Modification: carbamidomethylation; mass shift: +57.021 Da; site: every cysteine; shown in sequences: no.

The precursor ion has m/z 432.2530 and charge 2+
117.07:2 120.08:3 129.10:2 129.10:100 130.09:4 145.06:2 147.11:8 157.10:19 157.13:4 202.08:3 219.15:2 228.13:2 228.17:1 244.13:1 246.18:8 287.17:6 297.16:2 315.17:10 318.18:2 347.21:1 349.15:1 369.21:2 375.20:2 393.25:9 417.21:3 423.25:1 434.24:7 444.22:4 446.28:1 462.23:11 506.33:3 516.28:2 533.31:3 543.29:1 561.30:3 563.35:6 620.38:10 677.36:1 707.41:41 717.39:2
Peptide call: GVSGGLFVK
Confidence: 99%
Modified residues: none
Monoisotopic mass: 862.4913 Da
Cleavages seen: 7 of 8
Peak annotations: {"SG-CO internal": 117.07, "immonium F": 120.08, "a2": 129.10, "y1-NH3": 130.09, "SG internal": 145.06, "y1": 147.11, "b2": 157.10, "SGG internal": 202.08, "GGL internal": 228.13, "y2-H2O": 228.17, "b3": 244.13, "y2": 246.18, "SGGL internal": 315.17, "GLF internal": 318.18, "GGLF internal": 375.20, "y3": 393.25, "precursor-H2O++": 423.25, "y4": 506.33, "y5": 563.35, "y6": 620.38, "y7": 707.41, "b8": 717.39}

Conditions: Cleaved with trypsin. The peptide ions were fragmented by HCD; the mass spectrometer was Orbitrap Exploris 480.